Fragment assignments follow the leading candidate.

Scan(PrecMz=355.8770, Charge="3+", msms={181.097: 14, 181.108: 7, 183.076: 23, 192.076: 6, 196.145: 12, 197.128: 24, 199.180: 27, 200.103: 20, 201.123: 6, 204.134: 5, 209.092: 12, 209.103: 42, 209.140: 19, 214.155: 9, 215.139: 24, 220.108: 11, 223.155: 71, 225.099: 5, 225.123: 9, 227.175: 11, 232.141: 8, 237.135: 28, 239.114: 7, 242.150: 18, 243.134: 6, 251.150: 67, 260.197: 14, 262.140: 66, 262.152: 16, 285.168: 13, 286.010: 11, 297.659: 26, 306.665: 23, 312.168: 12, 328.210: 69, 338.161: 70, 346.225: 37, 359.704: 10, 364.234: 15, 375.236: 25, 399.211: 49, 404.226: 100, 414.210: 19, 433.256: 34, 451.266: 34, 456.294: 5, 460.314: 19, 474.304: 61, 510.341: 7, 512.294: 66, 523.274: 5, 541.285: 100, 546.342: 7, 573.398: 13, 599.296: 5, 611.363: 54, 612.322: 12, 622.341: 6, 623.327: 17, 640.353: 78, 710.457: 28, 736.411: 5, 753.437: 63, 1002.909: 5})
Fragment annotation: 640.353 -> y5; 512.294 -> y4; 753.437 -> y6; 399.211 -> y3; 183.076 -> b2-NH3; 200.103 -> b2; 623.327 -> y5-NH3; 262.152 -> y2; 312.168 -> y5-NH3(2+); 622.341 -> y5-H2O; 736.411 -> y6-NH3
Proposed peptide: AQILQIHSR - almost certain
Formula: C46H80N16O13; Theoretical neutral mass: 1064.6091 Da; Precursor error: +0.1 ppm; Bond coverage: 6 of 8; Source protein: 26S proteasome regulatory subunit 6A (RPT5, P33297); Location: 358-366; Precursor neutral mass: 1064.609 Da

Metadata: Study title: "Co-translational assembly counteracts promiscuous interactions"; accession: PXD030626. The sample was prepared from Saccharomyces cerevisiae. Sample conditions: material: affinity pull-down eluate. Proteolysis was carried out with trypsin. MS used: Orbitrap Fusion Lumos. Processing: isotope clusters collapsed and converted to charge 1; other peaks left as measured.